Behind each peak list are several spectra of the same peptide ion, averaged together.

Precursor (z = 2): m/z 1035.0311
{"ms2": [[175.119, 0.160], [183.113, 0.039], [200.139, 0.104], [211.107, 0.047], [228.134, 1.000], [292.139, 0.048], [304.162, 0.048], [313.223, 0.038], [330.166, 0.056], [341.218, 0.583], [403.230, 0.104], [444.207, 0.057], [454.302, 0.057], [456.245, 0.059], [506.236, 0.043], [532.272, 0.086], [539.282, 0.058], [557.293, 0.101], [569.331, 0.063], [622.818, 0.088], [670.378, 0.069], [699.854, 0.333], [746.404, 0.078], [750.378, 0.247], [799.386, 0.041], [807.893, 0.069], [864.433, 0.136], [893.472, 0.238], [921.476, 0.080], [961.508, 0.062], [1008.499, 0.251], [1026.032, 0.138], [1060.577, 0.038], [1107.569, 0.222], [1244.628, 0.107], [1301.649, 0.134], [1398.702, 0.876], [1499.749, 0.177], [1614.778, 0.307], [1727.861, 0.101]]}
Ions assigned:
175.119 y1
304.162 y2
403.230 y3
532.272 y4
746.404 y6
893.472 y7
1008.499 y8
1107.569 y9
1244.628 y10
622.818 y10++
1301.649 y11
1398.702 y12
699.854 y12++
1499.749 y13
750.378 y13++
1614.778 y14
807.893 y14++
1727.861 y15
864.433 y15++
799.386 y14-NH3++
211.107 b2-H2O
1026.032 parent-H2O++
292.139 internal PGH
330.166 internal IDT
506.236 internal PGHVD
Candidate: IN(+0.98)IIDTPGHVDFTIEVER (very strong)
PTMs: deamidation on N2
Elemental formula: C92H145N23O31
Monoisotopic mass: 2068.0477 Da
Matched intensity: 63%
Bond coverage: 14 of 17
Source protein: Elongation factor G (fusA, P0A6M8)
Protein positions: 84-101
Species: Escherichia coli
Order taken from the database: I1-I3, T13-I14

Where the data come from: The material is from Escherichia coli. The data were collected using HCD fragmentation.